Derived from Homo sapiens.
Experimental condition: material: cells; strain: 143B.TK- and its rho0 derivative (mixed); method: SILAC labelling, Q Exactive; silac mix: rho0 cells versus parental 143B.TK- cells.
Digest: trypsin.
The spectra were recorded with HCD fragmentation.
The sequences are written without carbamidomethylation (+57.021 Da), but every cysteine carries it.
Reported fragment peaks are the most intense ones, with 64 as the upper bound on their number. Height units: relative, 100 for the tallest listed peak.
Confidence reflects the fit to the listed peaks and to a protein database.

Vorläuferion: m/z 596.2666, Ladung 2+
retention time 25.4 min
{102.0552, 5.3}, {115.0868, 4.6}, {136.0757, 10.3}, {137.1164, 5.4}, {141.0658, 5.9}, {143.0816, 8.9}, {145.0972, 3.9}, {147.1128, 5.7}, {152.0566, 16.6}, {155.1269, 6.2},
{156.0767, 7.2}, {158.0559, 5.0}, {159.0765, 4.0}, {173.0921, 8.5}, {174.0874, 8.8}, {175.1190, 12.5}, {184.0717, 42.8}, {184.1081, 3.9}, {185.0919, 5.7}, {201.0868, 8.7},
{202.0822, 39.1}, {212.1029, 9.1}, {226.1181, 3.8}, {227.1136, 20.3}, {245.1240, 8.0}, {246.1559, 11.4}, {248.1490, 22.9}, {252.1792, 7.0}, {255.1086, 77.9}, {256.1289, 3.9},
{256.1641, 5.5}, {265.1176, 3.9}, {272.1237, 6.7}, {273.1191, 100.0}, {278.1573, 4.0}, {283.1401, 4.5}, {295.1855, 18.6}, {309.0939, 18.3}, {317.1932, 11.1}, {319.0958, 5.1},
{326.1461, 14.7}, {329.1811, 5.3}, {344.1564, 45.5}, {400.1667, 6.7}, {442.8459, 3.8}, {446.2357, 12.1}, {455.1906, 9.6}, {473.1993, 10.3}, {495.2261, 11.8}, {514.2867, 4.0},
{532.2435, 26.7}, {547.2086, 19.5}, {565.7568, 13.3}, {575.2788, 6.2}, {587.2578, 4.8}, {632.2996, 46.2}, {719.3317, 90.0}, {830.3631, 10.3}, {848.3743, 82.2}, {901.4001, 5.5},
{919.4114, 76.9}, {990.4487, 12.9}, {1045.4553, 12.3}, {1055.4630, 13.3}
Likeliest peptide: [Carbamyl]-GTAAESGEEAAR (prob. 0.99)
Elemental formula: C45H74N16O22; Calculated monoisotopic mass: 1190.5164 Da; Explained intensity: 71%; Cleavages seen: 10 of 11; Source protein: Beta/gamma crystallin domain-containing protein 1 (CRYBG1, Q9Y4K1); Residues: 554-565; Taxon: Homo sapiens; Precursor neutral mass: 1190.519 Da; Residues the ladder does not order: G1-T2
Interpreted peaks: 273.1191 b3; 719.3317 y7; 848.3743 y8; 255.1086 b3-H2O; 919.4114 y9; 632.2996 y6; 344.1564 b4; 184.0717 b2-H2O; 202.0822 b2; 326.1461 b4-H2O; 990.4487 y10; 175.1190 y1; 446.2357 y4; 246.1559 y2; 317.1932 y3; 473.1993 b5; 830.3631 y8-H2O; 455.1906 b5-H2O; 143.0816 internal AA; 174.0874 a2; 201.0868 internal AE; 173.0921 internal TA; 245.1240 a3; 272.1237 internal AAE; 575.2788 y5; 901.4001 y9-H2O; 102.0552 imm(E); 587.2578 parent-H2O(2+); 115.0868 internal AA-CO; 145.0972 internal TA-CO